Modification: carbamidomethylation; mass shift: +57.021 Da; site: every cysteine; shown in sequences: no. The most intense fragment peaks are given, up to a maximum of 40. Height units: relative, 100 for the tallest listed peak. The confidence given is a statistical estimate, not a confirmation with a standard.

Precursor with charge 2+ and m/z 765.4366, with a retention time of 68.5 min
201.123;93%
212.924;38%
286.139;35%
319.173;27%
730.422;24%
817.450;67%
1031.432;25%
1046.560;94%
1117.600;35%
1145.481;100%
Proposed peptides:
  TVVLAGATSAAGLATAR: strong, 90%
Modifications: none
Precursor mass error: +0.9 ppm
Share of listed intensity explained: 58%
Order not fixed by the main ion series: T1-V2, V3-L4, G6-T8, A10-R17
Peaks accounted for: {"b2": 201.12, "y8": 730.42, "y9": 817.45, "y12": 1046.56, "y13": 1117.60}

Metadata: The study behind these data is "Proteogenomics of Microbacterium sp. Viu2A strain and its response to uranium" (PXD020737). Sample organism: Microbacterium sp. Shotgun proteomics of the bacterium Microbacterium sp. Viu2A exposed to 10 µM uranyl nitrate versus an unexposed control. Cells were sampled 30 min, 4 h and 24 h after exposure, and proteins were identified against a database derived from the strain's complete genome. Sample conditions: strain: Viu2A. Digested with trypsin. Instrument: Q Exactive HF.